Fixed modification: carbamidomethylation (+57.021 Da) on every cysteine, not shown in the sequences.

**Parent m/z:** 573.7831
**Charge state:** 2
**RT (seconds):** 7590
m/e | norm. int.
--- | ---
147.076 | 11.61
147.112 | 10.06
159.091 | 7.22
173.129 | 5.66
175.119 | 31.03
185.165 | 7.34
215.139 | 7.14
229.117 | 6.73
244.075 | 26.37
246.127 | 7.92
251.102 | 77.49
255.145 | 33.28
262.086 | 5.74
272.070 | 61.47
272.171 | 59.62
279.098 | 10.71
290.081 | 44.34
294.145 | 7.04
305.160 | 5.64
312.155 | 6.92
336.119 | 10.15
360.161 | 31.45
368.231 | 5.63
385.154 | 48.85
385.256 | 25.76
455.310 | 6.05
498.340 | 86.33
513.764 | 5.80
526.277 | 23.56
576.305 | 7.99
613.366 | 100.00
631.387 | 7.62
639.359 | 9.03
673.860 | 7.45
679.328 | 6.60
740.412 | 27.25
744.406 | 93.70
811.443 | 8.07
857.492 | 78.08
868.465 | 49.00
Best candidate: DYGATLGFFR
Probability correct: 0.98
Calculated mass: 1145.5506 Da | Error: +0.9 ppm | Matched intensity: 24% | Bond coverage: 6 of 9 | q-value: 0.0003 | Stretches of unproven order: D1-Y2, G7-F9
Interpreted peaks: y1 = 175.12, a2 = 251.10, b2 = 279.10, y2-NH3 = 305.16, b3 = 336.12, y4 = 526.28, y5 = 639.36, y6 = 740.41, y7 = 811.44, y8 = 868.47
Another precursor seems to contribute: ECLMDLLPR [z=2] - y2 = 272.17, b2 = 290.08, y3 = 385.26, y4 = 498.34, y5 = 613.37, y6 = 744.41, y7 = 857.49

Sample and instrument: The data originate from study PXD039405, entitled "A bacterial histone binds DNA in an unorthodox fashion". The sample: organism: Bdellovibrio bacteriovorus; material: cells; extract: whole cell extract; method: Q Exactive, HCD, 120 min gradient. The sample was digested using trypsin. Fragment ions were generated by HCD.